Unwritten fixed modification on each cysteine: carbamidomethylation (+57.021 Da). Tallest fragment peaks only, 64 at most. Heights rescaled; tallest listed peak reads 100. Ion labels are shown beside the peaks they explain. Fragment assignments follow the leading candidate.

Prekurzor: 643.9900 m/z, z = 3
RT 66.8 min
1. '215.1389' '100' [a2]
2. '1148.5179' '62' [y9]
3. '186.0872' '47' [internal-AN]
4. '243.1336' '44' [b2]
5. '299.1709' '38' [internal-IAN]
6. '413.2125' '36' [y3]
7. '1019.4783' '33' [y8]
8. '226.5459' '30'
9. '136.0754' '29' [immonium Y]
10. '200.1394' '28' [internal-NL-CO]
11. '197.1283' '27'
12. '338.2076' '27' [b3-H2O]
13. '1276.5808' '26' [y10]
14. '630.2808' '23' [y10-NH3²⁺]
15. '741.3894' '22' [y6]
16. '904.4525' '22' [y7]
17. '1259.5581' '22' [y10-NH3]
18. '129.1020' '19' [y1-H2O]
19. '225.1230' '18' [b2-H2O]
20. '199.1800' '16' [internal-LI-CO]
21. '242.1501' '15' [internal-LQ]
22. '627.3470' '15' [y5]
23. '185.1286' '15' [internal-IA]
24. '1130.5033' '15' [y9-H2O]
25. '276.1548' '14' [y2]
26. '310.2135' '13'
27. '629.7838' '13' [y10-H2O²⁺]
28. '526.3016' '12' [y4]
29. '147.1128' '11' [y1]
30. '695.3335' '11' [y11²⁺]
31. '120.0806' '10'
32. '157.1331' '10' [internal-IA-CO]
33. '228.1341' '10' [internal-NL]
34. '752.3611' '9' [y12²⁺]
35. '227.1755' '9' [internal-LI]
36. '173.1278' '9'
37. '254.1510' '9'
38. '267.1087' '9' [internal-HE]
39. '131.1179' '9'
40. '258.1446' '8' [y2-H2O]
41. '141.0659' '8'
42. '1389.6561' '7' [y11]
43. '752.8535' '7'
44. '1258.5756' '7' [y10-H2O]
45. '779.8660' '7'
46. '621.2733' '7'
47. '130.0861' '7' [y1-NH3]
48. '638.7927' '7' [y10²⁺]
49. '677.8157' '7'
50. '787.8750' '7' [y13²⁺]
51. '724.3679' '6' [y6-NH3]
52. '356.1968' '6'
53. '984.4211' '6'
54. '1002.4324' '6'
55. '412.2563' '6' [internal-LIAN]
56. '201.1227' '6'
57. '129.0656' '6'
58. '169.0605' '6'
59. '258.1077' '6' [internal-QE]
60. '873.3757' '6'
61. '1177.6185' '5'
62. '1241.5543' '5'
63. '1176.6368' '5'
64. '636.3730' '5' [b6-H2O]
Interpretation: ELIANLQEDYNTLHEK
Match confidence: very high
Mods: none | Calculated monoisotopic mass: 1928.9480 Da | Share of listed intensity explained: 81% | Bonds covered: 14 of 15 | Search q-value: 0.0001 | Protein's organism: Fervidobacterium pennivorans | Precursor neutral mass: 1928.948 Da | Order not fixed by the main ion series: E1-L2

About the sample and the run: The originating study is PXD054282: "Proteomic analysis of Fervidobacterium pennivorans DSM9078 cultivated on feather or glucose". The sample was taken from Fervidobacterium pennivorans DSM 9078. Experimental condition: strain: DSM 9078; genome: CP003260. The digestion used trypsin. Spectra were acquired on Orbitrap Exploris 480.